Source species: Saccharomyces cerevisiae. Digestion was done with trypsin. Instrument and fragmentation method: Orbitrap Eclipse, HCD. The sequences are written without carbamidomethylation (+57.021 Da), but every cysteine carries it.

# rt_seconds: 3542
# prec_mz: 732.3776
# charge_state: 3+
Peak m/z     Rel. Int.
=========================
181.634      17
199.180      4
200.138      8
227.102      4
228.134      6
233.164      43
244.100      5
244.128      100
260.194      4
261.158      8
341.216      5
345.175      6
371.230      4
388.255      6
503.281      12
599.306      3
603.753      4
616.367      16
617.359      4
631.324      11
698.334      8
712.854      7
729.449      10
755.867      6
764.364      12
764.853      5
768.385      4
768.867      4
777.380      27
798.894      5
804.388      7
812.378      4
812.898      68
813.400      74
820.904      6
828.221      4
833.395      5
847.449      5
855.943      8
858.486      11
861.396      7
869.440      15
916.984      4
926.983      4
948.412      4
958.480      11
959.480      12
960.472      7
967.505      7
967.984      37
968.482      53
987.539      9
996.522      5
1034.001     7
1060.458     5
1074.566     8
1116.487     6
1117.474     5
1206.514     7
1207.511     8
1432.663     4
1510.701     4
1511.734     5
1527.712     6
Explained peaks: 200.138 is a2, 227.102 is y2-NH3, 228.134 is b2, 244.128 is y2, 341.216 is b3, 345.175 is y3, 631.324 is b12 2+, 712.854 is b13 2+, 768.867 is b14-NH3 2+, 777.380 is b14 2+, 804.388 is b15-NH3 2+, 812.898 is b15 2+, 813.400 is b15 2+ M+1, 869.440 is b16 2+, 916.984 is b17-H2O 2+, 967.505 is b18-H2O 2+, 967.984 is b18-NH3 2+, 968.482 is b18-NH3 2+ M+1, 996.522 is b9
Suggested sequence: NLLNFGHSIGHAYEAILTPQ
Probability: 99%
Elemental formula: C100H151N27O29
Theoretical neutral mass: 2194.1171 Da
Precursor mass error: -2.8 ppm
Bond coverage: 10 of 19
Taxon: Saccharomyces cerevisiae
Neutral mass: 2194.111 Da
Specificity: one end was not made by the enzyme
Order not fixed by the main ion series: N1-L2, N4-I9, G10-A12, P19-Q20